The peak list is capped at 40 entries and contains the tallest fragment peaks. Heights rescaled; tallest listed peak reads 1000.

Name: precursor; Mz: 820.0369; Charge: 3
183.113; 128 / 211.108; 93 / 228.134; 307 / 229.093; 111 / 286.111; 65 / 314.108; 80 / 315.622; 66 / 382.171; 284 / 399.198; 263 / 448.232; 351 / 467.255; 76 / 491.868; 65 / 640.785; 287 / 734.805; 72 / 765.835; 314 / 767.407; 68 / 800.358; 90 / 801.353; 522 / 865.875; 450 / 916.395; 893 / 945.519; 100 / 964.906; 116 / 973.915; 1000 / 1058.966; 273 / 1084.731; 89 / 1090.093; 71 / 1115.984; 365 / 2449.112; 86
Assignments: 211.108 b2-17 | 228.134 b2 | 229.093 NN internal | 382.171 b4-17 | 399.198 b4 | 448.232 y3 | 640.785 y10(2+) | 765.835 y12(2+) | 801.353 y13(2+) | 865.875 y14(2+) | 916.395 y15(2+) | 964.906 y16-18(2+) | 973.915 y16(2+) | 1058.966 y18(2+) | 1115.984 y19(2+)
Proposed peptides:
1. LNNGIDTEASYPYEGRDDIC[Carbamidomethyl]R | 99%
Mods: carbamidomethylation on C20 | Elemental formula: C102H156N30O39S | Monoisotopic mass: 2457.0867 Da | Precursor mass error: +0.9 ppm | Intensity explained: 84% | Bonds covered: 10 of 20 | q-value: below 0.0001 | Measured neutral mass: 2457.089 Da | Order not fixed by the main ion series: L1-N2, S10-Y11, P12-D18, I19-R21

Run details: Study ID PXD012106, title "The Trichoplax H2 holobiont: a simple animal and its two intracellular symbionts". Organism: Trichoplax sp. H2. Sample conditions: material: whole animals. The peptides result from digestion with trypsin. Spectra were recorded on Q Exactive using HCD fragmentation.